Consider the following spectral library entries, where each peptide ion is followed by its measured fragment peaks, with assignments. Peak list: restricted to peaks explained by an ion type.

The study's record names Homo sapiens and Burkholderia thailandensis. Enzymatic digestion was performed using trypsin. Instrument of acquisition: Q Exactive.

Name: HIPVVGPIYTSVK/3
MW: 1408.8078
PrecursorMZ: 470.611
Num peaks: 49
110.072 30 imm H
127.087 21 int GP-CO
129.102 15 y1-H2O
130.086 6 y1-NH3
136.076 14 imm Y
147.113 15 y1
155.082 25 int GP
169.134 8 int PV-CO
183.149 31 int IP-CO
197.129 12 int PV
211.144 12 int IP
223.155 55 a2
237.122 2 int YT-CO
246.181 6 y2
247.109 2 int YT-H2O
249.161 2 int IY-CO
251.150 100 b2
254.149 3 int VGP
265.119 4 int YT
268.165 6 int GPI
273.673 5 b5²⁺
277.155 3 int IY
296.197 5 int PVV
302.184 5 b6²⁺
333.214 13 y3
334.142 7 int YTS-H2O
348.203 2 b3
352.153 2 int YTS
353.219 7 int PVVG
374.207 3 int PIY
404.234 37 y7²⁺
416.253 3 y4-H2O
419.277 5 a4
432.746 4 y8²⁺
434.262 22 y4
447.271 79 b4
475.258 2 int PIYT
562.289 2 int PIYTS
575.365 4 a6
579.315 5 y5-H2O
585.350 2 b6-H2O
597.324 70 y5
603.362 36 b6
692.399 2 y6-H2O
710.409 35 y6
789.444 2 y7-H2O
807.461 21 y7
813.494 2 b8
864.485 27 y8
Reliability: 99%

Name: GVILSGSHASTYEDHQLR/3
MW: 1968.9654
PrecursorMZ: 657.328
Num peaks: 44
101.072 16 imm Q
102.055 4 imm E
110.072 22 imm H
129.102 74 a2
136.076 9 imm Y
157.097 31 b2
175.119 17 y1
183.113 4 int LS-H2O
199.181 20 int IL-CO
201.124 9 int LS
209.103 7 int HA
225.098 5 int SH
227.175 11 int IL
270.181 59 b3
277.164 7 y4²⁺
282.119 4 int GSH
288.202 5 y2
296.134 4 int SHA
353.155 6 int GSHA
369.152 7 int SGSH
416.262 9 y3
567.604 19 y15³⁺
601.282 4 y10-H2O²⁺
605.298 16 y16³⁺
668.348 9 y5
669.815 4 y11-H2O²⁺
678.818 25 y11²⁺
722.327 6 y12²⁺
722.831 6 y12²⁺ iso1
750.843 33 y13²⁺
785.357 13 y14-H2O²⁺
785.853 15 y14-NH3²⁺
794.360 100 y14²⁺
797.395 12 y6
832.887 4 b16-H2O²⁺
841.892 9 b16²⁺
850.904 72 y15²⁺
898.433 6 b17²⁺
907.446 25 y16²⁺
907.946 40 y16²⁺ iso1
960.456 12 y7
1061.497 12 y8
1148.530 35 y9
1219.571 24 y10
Reliability: 99%

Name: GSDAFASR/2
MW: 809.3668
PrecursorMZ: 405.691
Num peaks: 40
112.087 3 imm R-NH3
117.066 25 a2
120.081 27 imm F
127.050 20 b2-H2O
131.082 5 int AS-CO
141.066 3 int AS-H2O
145.061 24 b2
158.092 7 y1-NH3
159.077 18 int AS
175.072 3 int SD-CO
175.119 25 y1
185.056 6 int SD-H2O
187.072 10 int DA
191.117 7 int AF-CO
203.066 8 int SD
219.113 7 int AF
240.632 5 y4²⁺
242.077 46 b3-H2O
245.125 12 y2-NH3
256.091 2 int SDA-H2O
260.088 30 b3
262.151 14 y2
274.102 4 int SDA
288.134 2 int FAS-H2O
290.149 1 int AFA
303.130 7 a4
306.147 2 int FAS
313.116 5 b4-H2O
315.177 3 y3-H2O
316.161 7 y3-NH3
331.124 7 b4
333.188 65 y3
334.141 3 int DAF
396.685 7 p-H2O²⁺
462.247 2 y4-H2O
463.232 4 y4-NH3
480.257 100 y4
551.294 55 y5
648.311 5 y6-H2O
666.321 49 y6
Reliability: 99%

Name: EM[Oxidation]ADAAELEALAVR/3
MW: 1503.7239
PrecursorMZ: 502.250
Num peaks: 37
102.056 47 a1
143.118 8 int AV-CO
157.133 14 int AL-CO
158.093 7 y1-NH3
159.076 9 int AD-CO
171.113 7 int AV
173.092 5 int AE-CO
175.119 42 y1
185.129 14 int AL
187.071 10 int AD
201.087 7 int AE
215.139 16 int EL-CO
243.134 23 int EL
256.165 5 int ALA
257.162 6 y2-NH3
259.075 14 b2-H2O
274.187 22 y2
277.085 5 b2
314.170 4 int AEL
328.198 6 y3-NH3
330.112 8 b3-H2O
334.106 4 int M[Oxidation]AD
345.225 54 y3
445.140 24 b4-H2O
458.309 50 y4
516.176 22 b5-H2O
529.346 100 y5
534.188 8 b5
587.218 14 b6-H2O
605.222 20 b6
640.378 12 y6-H2O
658.390 75 y6
670.265 8 b7-CH4SO
716.254 10 b7-H2O
734.268 36 b7
771.475 16 y7
847.343 7 b8
Reliability: 99%

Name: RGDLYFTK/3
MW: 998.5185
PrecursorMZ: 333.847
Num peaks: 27
101.108 1 imm K
112.087 1 imm R-NH3
116.071 3 y2-NH3²⁺
120.081 41 imm F
129.102 25 y1-H2O
130.086 16 y1-NH3
136.076 100 imm Y
147.113 28 y1
198.119 2 y3²⁺
214.130 2 b2
221.129 7 int FT-CO
230.150 6 y2-H2O
248.161 25 y2
249.124 4 int FT
283.144 5 int YF-CO
311.142 2 int YF
312.129 3 b3-NH3
328.172 2 p-NH3³⁺
329.157 86 b3
377.218 2 y3-H2O
395.229 24 y3
414.246 5 a4
424.230 2 b4-H2O
442.241 40 b4
558.291 5 y4
577.308 3 a5
605.300 3 b5
Reliability: 99%

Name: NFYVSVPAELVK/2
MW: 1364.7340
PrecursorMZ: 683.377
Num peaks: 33
120.081 38 imm F
129.103 6 y1-H2O
130.087 4 y1-NH3
136.076 61 imm Y
141.102 2 int PA-CO
147.113 7 y1
169.097 7 int PA
197.129 3 int VP
234.124 100 a2
245.092 4 b2-NH3
246.182 4 y2
262.119 54 b2
268.165 2 int VPA
283.143 6 int FY-CO
298.139 14 int PAE
311.139 4 int FY
359.266 6 y3
397.206 2 int VPAE
407.173 8 b3-H2O
408.156 7 b3-NH3
411.223 20 int PAEL
425.182 71 b3
488.307 5 y4
507.223 2 b4-NH3
510.292 16 int PAELV
544.308 2 y10-NH3²⁺
559.345 3 y5
638.386 3 y6-H2O
656.398 74 y6
755.468 13 y7
842.499 64 y8
941.569 43 y9
1104.632 36 y10
Reliability: 99%